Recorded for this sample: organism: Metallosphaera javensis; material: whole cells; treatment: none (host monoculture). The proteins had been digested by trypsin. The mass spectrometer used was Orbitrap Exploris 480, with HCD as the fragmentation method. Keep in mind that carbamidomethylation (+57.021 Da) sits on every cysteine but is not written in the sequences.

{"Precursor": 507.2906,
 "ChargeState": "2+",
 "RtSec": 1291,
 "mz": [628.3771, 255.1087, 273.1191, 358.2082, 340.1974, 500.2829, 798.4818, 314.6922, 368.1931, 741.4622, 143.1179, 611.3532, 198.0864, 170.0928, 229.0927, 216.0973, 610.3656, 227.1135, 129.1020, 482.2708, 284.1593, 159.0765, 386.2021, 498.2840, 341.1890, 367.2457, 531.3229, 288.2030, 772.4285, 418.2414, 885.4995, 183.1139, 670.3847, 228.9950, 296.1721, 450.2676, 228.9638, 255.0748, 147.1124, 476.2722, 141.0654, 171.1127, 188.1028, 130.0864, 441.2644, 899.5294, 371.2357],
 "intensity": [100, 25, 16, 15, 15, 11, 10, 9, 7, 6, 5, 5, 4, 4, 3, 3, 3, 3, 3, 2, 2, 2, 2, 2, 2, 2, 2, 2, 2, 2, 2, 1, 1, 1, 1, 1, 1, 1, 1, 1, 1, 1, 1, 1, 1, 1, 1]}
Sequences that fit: {"GGTGIPLRDK": "confident, 99%"}
PTMs: none | Precursor error: +0.1 ppm | Intensity explained: 81% | Bonds covered: 7 of 9 | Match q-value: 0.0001
Fragment matches: {"y5": 628.3771, "b4-H2O": 255.1087, "b4": 273.1191, "a5": 358.2082, "y7": 798.4818, "y5++": 314.6922, "b5-H2O": 368.1931, "y6": 741.4622, "internal GI-CO": 143.1179, "y5-NH3": 611.3532, "b3-H2O": 198.0864, "b3": 216.0973, "y5-H2O": 610.3656, "y1-H2O": 129.1020, "internal PLRD": 482.2708, "internal GT": 159.0765, "b5": 386.2021, "parent-H2O++": 498.2840, "internal PLR": 367.2457, "y4": 531.3229, "y3": 418.2414, "y8++": 450.2676, "y1": 147.1124, "internal GT-H2O": 141.0654, "internal GI": 171.1127, "a3": 188.1028, "y1-NH3": 130.0864, "y8-H2O++": 441.2644, "y8": 899.5294, "y6++": 371.2357}